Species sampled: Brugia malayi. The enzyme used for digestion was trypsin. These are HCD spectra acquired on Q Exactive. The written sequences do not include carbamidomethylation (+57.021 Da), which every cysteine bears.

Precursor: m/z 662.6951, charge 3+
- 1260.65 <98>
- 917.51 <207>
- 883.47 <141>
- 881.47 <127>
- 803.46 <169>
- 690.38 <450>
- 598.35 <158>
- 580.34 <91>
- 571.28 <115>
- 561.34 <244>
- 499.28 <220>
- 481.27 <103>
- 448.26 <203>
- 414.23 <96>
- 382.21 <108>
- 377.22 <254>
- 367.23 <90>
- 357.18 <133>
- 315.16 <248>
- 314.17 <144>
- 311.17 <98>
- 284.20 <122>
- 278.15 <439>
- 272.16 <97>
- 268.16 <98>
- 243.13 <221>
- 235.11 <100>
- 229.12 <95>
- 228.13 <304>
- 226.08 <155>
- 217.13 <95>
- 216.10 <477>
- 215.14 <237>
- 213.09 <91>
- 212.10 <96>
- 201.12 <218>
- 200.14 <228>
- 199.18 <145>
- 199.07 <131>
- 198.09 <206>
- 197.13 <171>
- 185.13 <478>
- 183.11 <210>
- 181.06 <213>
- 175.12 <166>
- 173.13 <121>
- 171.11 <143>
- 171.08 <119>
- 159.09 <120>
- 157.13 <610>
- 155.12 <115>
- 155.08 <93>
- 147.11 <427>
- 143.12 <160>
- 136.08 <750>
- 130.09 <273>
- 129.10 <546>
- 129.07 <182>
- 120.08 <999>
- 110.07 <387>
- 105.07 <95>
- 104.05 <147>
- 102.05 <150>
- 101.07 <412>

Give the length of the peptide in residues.
It has 19 residues.

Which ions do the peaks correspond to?
imm. Q	101.07
imm. E	102.05
imm. M	104.05
y1-H2O	129.10
y1-NH3	130.09
y1	147.11
a2	157.13
b2	185.13
SGA-H2O internal	198.09
SGA internal	216.10
b3	272.16
y2	278.15
IAV internal	284.20
EIA internal	314.17
SQV internal	315.16
NIE internal	357.18
y3	377.22
b4-H2O	382.21
SQVV internal	414.23
y4	448.26
b5-H2O	481.27
b5	499.28
y5	561.34
b6-H2O	580.34
b6	598.35
y6	690.38
y7	803.46
y8	917.51
y12	1260.65

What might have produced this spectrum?
#1 ALSQVVQSGAQNIEIAVMK, probability 0.99

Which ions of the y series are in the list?
y1, y2, y3, y4, y5, y6, y7, y8 and y12.